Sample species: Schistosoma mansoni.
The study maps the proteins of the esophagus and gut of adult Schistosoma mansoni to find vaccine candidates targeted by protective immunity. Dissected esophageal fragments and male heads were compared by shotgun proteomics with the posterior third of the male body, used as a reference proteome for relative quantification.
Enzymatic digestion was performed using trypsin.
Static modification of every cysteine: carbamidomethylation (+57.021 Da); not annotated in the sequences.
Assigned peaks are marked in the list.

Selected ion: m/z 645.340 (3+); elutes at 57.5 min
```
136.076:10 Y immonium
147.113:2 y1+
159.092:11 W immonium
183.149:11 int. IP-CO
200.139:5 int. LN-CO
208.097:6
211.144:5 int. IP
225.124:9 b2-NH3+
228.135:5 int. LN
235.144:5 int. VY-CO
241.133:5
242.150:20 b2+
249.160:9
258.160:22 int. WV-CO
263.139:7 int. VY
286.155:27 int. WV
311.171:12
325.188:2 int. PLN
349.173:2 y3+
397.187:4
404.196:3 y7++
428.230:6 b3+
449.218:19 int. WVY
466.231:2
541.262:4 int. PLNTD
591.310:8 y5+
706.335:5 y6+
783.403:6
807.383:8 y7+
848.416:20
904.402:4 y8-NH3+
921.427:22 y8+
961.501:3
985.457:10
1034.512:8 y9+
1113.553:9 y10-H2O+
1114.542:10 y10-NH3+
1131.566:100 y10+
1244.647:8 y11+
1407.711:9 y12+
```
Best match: LQWVYIPLNTDNKSDK
Certainty: 0.99
Next best: none
Modifications: none; Elemental formula: C88H136N22O27; Theoretical neutral mass: 1932.9945 Da; Bonds covered: 12 of 15